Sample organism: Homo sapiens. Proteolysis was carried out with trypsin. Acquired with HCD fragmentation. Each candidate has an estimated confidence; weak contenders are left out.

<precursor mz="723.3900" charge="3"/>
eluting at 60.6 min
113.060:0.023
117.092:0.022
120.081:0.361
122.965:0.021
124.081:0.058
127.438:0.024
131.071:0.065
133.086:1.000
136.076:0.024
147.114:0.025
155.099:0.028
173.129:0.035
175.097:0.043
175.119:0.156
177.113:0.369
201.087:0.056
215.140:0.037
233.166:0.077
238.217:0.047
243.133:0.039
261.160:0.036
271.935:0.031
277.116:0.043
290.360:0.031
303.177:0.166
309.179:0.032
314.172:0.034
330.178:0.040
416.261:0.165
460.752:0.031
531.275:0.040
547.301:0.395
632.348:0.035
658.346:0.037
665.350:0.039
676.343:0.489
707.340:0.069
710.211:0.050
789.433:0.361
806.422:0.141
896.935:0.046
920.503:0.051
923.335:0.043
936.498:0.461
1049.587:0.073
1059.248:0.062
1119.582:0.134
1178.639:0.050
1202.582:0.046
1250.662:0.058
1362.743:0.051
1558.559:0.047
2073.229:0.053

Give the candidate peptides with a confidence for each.
ISFEVMVLAELFLEMLQR
Estimated confidence: almost certain
Runners-up: none in contention

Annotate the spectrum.
120.081: imm F
173.129: a2
175.119: y1
201.087: int AE
215.140: int EL-CO
233.166: int LF-CO
243.133: int EL
261.160: int LF
277.116: int FE
303.177: y2
314.172: int LAE
330.178: b3-H2O
416.261: y3
547.301: y4
658.346: y5-H2O
676.343: y5
707.340: b6
789.433: y6
806.422: b7
936.498: y7
1049.587: y8
1119.582: b10
1178.639: y9
1362.743: y11

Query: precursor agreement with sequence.
Referenced to the computed m/z of 723.3880, the error is +2.8 ppm.